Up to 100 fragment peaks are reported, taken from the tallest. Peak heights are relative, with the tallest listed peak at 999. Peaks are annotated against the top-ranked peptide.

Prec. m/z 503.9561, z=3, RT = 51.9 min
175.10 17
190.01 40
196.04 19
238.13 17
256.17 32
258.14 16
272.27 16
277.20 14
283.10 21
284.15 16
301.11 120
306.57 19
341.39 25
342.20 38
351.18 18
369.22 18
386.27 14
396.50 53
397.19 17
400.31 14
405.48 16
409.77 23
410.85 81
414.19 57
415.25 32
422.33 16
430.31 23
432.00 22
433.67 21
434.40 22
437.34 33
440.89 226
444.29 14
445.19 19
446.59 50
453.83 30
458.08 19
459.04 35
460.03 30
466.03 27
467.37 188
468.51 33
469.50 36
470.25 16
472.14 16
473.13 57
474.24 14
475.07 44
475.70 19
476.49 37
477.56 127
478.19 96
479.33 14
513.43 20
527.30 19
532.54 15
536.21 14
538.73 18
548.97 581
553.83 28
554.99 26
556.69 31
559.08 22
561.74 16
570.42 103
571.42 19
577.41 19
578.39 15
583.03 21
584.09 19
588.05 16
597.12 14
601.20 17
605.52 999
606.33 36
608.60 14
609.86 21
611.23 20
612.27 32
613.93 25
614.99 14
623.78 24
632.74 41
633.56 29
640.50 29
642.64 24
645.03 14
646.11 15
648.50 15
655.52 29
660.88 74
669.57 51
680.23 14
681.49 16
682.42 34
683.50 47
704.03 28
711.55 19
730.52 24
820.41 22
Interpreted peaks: 301.11 is b2 | 410.85 is y7²⁺ | 467.37 is y8²⁺ | 513.43 is y4 | 548.97 is y9²⁺ | 570.42 is y5 | 571.42 is y5 13C | 605.52 is y10²⁺ | 683.50 is y6 | 820.41 is y7
Interpretation: D[Carbamidomethyl]QLYLHIGLKPR
Est. probability: 65%
Other candidates: [Carbamidomethyl]-DQLYLHIGLKPR (prob. 25%)
The peaks do not settle the modification site.
Neutral mass: 1508.846 Da

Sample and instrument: The study's record names Mus musculus and Rattus norvegicus. Brain or neuron membrane fractions solubilized in CL-91, affinity-purified, run briefly on SDS-PAGE, lanes cut in two sections, in-gel trypsin digest; nanoLC C18, acetic acid/acetonitrile gradient, Orbitrap Elite (CID top10) or Q Exactive HF-X (HCD top25), positive mode. Recorded for this sample: material: brain membrane fraction; treatment: affinity purification with anti-GBRA1; method: Orbitrap Elite, CID top10. The proteins were cleaved with trypsin. Low-resolution MS/MS; allow 0.5 m/z on fragment masses.